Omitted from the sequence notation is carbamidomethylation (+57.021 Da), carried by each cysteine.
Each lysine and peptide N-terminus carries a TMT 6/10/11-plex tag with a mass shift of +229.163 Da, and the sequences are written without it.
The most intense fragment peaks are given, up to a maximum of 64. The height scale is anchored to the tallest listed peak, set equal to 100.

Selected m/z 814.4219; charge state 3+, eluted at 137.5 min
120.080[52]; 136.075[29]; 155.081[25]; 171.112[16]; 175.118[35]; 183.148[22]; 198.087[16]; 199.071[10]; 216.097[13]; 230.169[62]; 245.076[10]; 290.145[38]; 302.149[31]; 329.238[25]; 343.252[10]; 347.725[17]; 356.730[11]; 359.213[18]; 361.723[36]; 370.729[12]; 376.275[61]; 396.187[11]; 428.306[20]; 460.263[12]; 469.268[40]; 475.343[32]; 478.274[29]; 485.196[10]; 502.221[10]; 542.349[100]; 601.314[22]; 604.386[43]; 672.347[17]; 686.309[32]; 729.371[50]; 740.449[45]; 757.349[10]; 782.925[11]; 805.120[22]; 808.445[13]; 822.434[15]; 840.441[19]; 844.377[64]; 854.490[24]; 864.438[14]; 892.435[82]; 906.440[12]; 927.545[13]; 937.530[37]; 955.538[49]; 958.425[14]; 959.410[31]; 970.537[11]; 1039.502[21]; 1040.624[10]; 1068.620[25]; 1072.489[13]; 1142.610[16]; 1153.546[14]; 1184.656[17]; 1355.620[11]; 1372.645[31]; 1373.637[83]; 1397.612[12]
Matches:
  VVNPTNTIPGFLN[Deamidated]SAPSPDDR	near certain
Modifications: deamidation on N13; Formula: C104[13C]4H170N27[15N]O36; Calculated mass: 2440.2437 Da; Precursor mass error: +0.1 ppm; Cleavages seen: 15 of 20; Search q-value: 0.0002; Species: Felis catus
Peak annotations:
* 175.118 = y1+ +R
* 290.145 = y2+ +D
* 502.221 = y4+ +PD
* 686.309 = y6+ +PS
* 757.349 = y7+ +A
* 844.377 = y8+ +S
* 959.410 = y9+ +N[Deamidated]
* 1072.489 = y10+ +L
* 1373.637 = y13+ +PGF
* 329.238 = b1+ +V
* 428.306 = b2+ +V
* 542.349 = b3+ +N
* 740.449 = b5+ +PT
* 854.490 = b6+ +N
* 955.538 = b7+ +T
* 1068.620 = b8+ +I
* 485.196 = y4-NH3+
* 1355.620 = y13-H2O+
* 937.530 = b7-H2O+
* 927.545 = a7+
* 1040.624 = a8+
* 155.081 = int(PG)
* 198.087 = int(TN-H2O)
* 216.097 = int(TN)
* 302.149 = int(PGF)
* 120.080 = imm. F
* 230.169 = intact tag

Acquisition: Organism(s): Felis catus. Sample details: material: kidney cortex. The protein sample was treated with trypsin for digestion. What were the spectra measured on? Orbitrap Fusion Lumos.